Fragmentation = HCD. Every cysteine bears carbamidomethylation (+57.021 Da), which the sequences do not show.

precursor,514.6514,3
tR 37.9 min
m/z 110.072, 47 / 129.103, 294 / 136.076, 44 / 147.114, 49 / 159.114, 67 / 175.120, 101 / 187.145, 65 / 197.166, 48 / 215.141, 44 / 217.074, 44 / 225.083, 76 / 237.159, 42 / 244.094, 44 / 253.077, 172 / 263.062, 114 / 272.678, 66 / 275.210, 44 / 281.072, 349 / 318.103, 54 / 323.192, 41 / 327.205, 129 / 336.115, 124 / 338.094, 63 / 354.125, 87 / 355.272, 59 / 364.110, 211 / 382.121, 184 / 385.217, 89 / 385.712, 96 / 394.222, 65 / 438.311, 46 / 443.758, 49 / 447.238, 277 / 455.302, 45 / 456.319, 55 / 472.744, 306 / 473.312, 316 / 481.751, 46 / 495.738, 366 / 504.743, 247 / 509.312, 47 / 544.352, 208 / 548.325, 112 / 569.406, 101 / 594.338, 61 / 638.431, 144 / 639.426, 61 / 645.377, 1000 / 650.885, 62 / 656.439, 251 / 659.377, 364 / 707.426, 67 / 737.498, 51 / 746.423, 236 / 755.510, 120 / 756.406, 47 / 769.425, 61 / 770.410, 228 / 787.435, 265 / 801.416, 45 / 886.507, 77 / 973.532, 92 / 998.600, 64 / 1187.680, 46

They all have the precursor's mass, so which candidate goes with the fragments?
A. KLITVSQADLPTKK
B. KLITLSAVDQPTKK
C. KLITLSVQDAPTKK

The answer is C. Matched b and y ion counts: 10 for A, 15 for B and 22 for C.

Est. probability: 0.99
Peak assignments: {"y(1)": 147.114, "y(2)": 275.210, "y(4)": 473.312, "y(4)++": 237.159, "y(5)": 544.352, "y(5)++": 272.678, "y(6)": 659.377, "y(7)": 787.435, "y(7)++": 394.222, "y(8)": 886.507, "y(8)++": 443.758, "y(9)": 973.532, "y(11)": 1187.680, "y(11)++": 594.338, "y(12)++": 650.885, "y(13)++": 707.426, "b(3)": 355.272, "b(4)": 456.319, "b(5)": 569.406, "b(6)": 656.439, "b(7)": 755.510, "b(9)": 998.600, "y(1)-H2O": 129.103, "y(4)-H2O": 455.302, "y(7)-H2O": 769.425, "y(7)-NH3": 770.410, "y(7)-H2O++": 385.217, "y(7)-NH3++": 385.712, "b(4)-H2O": 438.311, "b(6)-H2O": 638.431, "b(7)-H2O": 737.498, "int(PTK)": 327.205}